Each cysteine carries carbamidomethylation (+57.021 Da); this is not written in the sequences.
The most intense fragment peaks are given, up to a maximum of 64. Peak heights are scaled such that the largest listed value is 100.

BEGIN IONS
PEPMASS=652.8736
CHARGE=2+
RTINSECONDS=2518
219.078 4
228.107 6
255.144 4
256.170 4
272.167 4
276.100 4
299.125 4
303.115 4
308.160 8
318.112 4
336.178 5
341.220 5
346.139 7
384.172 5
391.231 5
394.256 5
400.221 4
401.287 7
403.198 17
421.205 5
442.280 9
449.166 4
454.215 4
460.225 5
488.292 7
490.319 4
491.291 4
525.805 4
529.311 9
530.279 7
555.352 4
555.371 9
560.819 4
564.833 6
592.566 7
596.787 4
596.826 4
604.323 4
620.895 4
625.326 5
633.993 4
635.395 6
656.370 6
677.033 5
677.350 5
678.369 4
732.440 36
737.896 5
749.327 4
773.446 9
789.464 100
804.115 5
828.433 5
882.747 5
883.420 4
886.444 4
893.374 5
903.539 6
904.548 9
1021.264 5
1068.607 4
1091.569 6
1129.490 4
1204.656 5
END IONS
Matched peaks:
* 401.29 = y3 +LLR
* 635.40 = y5 +SF
* 732.44 = y6 +P
* 789.46 = y7 +G
* 560.82 = y10^2+ +AM[+15.9949]L
* 256.17 = b3 +IAA
* 403.20 = b4 +M[+15.9949]
* 886.44 = b9-H2O
Peptide candidates: {"IAAM[+15.9949]LGPSFLLR": "99%"}
Modified residues: oxidation on M4; Formula: C60H101N15O15S; Backbone bonds with an ion: 7 of 11; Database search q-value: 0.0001; Precursor neutral mass: 1303.733 Da; Order taken from the database: I1-A2, S8-F9, L10-R12

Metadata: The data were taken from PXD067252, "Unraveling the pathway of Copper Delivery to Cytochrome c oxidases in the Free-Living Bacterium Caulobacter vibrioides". Taxonomy: Caulobacter vibrioides NA1000. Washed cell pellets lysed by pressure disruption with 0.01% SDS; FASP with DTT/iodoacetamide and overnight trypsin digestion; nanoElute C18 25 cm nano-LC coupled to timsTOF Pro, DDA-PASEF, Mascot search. Conditions of this sample: strain: NA1000; material: whole cells. Cleavage enzyme: trypsin. Data acquired on timsTOF Pro.